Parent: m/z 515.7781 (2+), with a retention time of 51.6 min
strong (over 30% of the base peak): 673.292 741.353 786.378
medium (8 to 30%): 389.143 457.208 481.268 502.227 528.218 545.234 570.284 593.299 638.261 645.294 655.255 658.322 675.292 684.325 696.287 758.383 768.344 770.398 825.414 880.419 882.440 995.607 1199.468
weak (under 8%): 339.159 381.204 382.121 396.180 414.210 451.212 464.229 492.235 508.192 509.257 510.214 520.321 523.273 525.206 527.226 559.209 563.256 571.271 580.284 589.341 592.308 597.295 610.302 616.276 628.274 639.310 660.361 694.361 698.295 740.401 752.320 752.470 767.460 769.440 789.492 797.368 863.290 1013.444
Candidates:
  MEQLNGILL [99%]
PTMs: none
Monoisotopic mass: 1029.5529 Da
Precursor error: -10.9 ppm
Share of listed intensity explained: 32%
Bond coverage: 5 of 8
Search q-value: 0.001
From protein: Keratin, type I cytoskeletal 18 (KRT18, P05783)
Residues the ladder does not order: M1-Q3
Assignments:
389.143  b3
502.227  b4
616.276  b5
645.294  a6
673.292  b6
758.383  a7
786.378  b7
882.440  b8-NH3

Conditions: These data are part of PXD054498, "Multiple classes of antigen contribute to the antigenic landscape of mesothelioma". Sample organism: Homo sapiens. Conditions of this sample: material: pleural effusion cells; clinical group: epithelioid malignant pleural mesothelioma; extract: HLA class I peptides (W6/32 immunoprecipitation). Enzyme: none (no digestion step). Acquisition instrument: Bruker Daltonics timsTOF series.